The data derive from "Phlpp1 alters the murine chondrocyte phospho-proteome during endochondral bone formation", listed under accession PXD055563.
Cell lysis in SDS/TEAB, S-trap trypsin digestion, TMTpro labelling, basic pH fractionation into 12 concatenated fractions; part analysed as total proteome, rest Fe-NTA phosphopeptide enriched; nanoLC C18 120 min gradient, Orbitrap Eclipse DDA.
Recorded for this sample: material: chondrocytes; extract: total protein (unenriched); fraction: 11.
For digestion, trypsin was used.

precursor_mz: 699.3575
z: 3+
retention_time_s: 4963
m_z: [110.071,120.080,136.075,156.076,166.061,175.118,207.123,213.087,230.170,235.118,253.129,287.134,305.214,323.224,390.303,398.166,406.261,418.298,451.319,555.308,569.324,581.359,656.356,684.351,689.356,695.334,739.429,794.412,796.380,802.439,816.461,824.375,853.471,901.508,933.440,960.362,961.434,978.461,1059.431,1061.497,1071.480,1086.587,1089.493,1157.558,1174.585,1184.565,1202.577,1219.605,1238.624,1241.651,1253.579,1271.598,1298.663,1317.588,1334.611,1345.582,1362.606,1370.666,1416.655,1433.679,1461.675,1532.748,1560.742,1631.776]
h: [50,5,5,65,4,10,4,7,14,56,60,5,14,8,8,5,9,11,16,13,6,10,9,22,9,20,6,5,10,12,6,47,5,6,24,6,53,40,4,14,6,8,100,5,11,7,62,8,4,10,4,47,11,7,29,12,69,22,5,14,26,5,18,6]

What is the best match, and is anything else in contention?
[TMTpro]-TC[Carbamidomethyl]EEHQLC[Carbamidomethyl]VVAVLPH
Confidence: 99%

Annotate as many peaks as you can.
110.071 → imm. H
156.076 → y1+
235.118 → y2-H2O+
253.129 → y2+
305.214 → cleaved tag
406.261 → b1+
695.334 → b3+
796.380 → a4+
824.375 → b4+
933.440 → a5+
961.434 → b5+
1061.497 → a6+
1071.480 → b6-H2O+
1089.493 → b6+
1174.585 → a7+
1184.565 → b7-H2O+
1202.577 → b7+
1334.611 → a8+
1345.582 → b8-NH3+
1362.606 → b8+
1433.679 → a9+
1461.675 → b9+
1532.748 → a10+
1560.742 → b10+
1631.776 → b11+

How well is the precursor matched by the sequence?
The m/z calculates to 699.3578, so the error is -0.4 ppm.